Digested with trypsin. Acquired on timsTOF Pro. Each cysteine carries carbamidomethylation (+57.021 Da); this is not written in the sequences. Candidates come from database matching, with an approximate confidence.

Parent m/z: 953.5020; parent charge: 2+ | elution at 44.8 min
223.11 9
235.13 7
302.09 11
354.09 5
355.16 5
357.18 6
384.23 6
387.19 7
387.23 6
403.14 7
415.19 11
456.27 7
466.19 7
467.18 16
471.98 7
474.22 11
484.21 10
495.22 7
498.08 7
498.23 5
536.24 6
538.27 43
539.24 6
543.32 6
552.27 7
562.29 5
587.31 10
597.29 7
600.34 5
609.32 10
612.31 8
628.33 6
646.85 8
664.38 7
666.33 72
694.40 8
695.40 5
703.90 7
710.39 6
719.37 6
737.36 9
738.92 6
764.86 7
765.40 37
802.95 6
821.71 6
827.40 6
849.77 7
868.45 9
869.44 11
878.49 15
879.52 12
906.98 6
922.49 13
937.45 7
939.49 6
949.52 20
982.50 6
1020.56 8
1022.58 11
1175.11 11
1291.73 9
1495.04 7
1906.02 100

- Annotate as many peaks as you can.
  538.27 y4, 609.32 y5 +A, 666.33 y6 +G, 765.40 y7 +V, 878.49 y8 +L, 949.52 y9 +A, 1020.56 y10 +A, 1291.73 y13 +GTL, 802.95 y16^2+ +LSI, 302.09 b3 +GED, 415.19 b4 +L, 484.21 b5-18, 597.29 b6-18, 868.45 b9-18, 939.49 b10-18, 387.19 a4, 1906.02 p, 355.16 int(GAPE)

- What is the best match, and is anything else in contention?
  GEDLSIGTLAALVGAPEHR
Match probability: 99%

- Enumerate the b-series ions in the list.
  b3 and b4.